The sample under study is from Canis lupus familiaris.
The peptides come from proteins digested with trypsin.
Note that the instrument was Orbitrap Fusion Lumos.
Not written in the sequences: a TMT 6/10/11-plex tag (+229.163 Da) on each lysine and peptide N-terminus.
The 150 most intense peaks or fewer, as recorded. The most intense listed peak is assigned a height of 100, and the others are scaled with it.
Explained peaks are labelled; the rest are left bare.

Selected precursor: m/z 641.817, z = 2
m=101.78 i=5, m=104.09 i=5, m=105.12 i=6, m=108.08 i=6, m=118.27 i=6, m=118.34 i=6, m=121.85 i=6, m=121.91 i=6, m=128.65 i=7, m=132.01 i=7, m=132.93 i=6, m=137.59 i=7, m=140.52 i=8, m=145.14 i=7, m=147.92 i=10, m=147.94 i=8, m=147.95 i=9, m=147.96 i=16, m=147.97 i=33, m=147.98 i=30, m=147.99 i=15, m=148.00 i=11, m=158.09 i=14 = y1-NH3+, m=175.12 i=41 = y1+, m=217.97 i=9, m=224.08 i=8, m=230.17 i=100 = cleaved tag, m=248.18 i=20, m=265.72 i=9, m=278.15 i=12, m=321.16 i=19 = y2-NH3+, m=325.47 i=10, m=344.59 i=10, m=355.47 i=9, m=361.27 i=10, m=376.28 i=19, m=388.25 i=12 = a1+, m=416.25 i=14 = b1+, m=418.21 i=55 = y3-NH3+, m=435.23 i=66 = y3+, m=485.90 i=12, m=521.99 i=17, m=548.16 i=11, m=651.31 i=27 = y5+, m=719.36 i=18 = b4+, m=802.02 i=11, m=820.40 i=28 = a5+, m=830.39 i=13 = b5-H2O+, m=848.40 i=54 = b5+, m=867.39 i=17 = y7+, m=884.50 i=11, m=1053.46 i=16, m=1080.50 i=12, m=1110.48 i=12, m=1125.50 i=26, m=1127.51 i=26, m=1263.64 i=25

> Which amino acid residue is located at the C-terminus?
The residue is arginine (R).

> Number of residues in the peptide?
The peptide has 8 residues.

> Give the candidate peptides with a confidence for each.
WSESEPYR
Reliability: 0.90

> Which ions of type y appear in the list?
y1, y3, y5 and y7.

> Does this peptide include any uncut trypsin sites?
No site was missed.